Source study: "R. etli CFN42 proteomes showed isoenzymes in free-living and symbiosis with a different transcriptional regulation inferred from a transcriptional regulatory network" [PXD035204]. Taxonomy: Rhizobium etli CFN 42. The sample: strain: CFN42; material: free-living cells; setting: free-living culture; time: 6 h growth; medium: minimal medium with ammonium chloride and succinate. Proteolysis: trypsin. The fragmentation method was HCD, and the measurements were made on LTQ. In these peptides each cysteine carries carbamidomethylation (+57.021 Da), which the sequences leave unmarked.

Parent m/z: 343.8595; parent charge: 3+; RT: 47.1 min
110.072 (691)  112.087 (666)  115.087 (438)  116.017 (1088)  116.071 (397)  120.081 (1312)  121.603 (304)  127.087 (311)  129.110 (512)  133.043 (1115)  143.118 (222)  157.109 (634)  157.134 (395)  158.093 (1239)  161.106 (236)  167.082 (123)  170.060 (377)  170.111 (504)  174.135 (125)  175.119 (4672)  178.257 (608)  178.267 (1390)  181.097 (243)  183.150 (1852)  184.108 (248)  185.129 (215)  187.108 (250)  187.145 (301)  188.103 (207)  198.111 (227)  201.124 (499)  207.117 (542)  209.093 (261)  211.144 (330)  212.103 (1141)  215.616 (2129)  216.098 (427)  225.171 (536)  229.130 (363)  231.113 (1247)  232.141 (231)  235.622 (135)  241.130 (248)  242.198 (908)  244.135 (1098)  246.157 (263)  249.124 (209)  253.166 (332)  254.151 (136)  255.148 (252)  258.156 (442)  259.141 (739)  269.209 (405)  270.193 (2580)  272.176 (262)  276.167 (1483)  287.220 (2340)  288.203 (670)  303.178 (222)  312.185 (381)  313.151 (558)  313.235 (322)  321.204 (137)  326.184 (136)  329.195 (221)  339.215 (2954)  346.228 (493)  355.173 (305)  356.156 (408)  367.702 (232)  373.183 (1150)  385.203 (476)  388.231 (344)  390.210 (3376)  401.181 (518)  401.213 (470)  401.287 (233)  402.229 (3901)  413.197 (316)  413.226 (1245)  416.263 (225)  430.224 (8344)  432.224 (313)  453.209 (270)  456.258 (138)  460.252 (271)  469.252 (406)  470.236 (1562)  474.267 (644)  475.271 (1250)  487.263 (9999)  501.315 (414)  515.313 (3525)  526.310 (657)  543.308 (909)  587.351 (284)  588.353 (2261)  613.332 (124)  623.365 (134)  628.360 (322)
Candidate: RLCLPNTR [low] / RICLPNTR [low]
Mass alone cannot separate the I and L versions.
Peak annotations (best match): 112.087 imm. R-NH3; 127.087 b2-NH3++; 133.043 imm. C(cam); 157.109 y1-H2O+; 158.093 y1-NH3+; 175.119 y1+; 183.150 int(LP-CO); 184.108 int(PN-CO); 188.103 int(NT-CO); 211.144 int(LP); 212.103 int(PN); 215.616 b3++; 216.098 int(NT); 235.622 y4-NH3++; 242.198 a2+; 244.135 y4++; 253.166 b2-NH3+; 258.156 y2-H2O+; 259.141 y2-NH3+; 270.193 b2+; 276.167 y2+; 313.151 int(PNT); 373.183 y3-NH3+; 390.210 y3+; 402.229 a3+; 413.197 b3-NH3+; 430.224 b3+; 469.252 y4-H2O+; 470.236 y4-NH3+; 487.263 y4+; 515.313 a4+; 543.308 b4+